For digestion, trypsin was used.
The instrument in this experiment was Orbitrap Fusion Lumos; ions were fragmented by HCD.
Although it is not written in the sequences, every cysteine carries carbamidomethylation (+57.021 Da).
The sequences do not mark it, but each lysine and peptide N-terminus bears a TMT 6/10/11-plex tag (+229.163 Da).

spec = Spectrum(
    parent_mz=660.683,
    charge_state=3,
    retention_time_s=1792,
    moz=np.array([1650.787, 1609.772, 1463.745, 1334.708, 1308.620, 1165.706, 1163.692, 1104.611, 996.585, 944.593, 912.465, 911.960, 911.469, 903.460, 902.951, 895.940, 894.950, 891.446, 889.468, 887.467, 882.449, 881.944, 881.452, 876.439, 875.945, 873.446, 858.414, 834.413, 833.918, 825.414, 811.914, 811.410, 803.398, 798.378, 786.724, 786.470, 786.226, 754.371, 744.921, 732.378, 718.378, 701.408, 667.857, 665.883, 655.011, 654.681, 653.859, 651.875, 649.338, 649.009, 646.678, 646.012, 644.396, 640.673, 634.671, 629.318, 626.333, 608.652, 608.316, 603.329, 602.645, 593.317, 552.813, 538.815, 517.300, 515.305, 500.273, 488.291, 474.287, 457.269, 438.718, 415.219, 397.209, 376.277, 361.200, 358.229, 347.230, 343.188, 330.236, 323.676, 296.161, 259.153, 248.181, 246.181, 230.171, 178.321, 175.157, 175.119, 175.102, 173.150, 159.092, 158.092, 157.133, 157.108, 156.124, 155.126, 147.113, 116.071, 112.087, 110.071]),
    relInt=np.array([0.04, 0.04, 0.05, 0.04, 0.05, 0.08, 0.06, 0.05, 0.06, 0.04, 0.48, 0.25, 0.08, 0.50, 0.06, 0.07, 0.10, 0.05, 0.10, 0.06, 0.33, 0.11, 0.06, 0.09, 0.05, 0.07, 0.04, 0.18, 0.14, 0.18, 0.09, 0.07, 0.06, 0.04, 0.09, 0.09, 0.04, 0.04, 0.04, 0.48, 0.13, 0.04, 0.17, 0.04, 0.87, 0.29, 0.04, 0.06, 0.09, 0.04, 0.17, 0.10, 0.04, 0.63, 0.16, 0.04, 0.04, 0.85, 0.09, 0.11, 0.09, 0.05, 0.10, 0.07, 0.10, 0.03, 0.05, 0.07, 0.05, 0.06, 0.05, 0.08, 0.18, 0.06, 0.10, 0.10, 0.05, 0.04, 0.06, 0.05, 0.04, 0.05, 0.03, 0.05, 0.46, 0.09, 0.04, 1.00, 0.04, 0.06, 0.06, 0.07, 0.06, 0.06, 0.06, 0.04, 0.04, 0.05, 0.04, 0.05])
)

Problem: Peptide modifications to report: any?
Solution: No modifications to list.

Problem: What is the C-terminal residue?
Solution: Arginine (R)

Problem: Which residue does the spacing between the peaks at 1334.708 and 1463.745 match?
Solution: The spacing comes out at 129.037. That corresponds to glutamate (E), residue mass 129.043.

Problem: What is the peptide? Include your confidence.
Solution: QMKEETEEWRR (99%)

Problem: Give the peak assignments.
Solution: 175.119 [y1] | 517.300 [y3] | 259.153 [y3(2+)] | 323.676 [y4(2+)] | 876.439 [y6] | 438.718 [y6(2+)] | 811.914 [y10(2+)] | 358.229 [b1] | 488.291 [b4(2+)] | 1104.611 [b5] | 552.813 [b5(2+)] | 603.329 [b6(2+)] | 1334.708 [b7] | 667.857 [b7(2+)] | 1463.745 [b8] | 732.378 [b8(2+)] | 825.414 [b9(2+)] | 903.460 [b10(2+)] | 157.108 [y1-18] | 158.092 [y1-17] | 500.273 [y3-17] | 629.318 [y4-17] | 858.414 [y6-18] | 803.398 [y10-17(2+)] | 894.950 [b10-17(2+)] | 330.236 [a1] | 654.681 [precursor-18(3+)] | 655.011 [precursor-17(3+)] | 112.087 [R-17 immonium] | 159.092 [W immonium] | 230.171 [whole tag]

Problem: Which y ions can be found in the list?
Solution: y1, y3, y4, y6 and y10.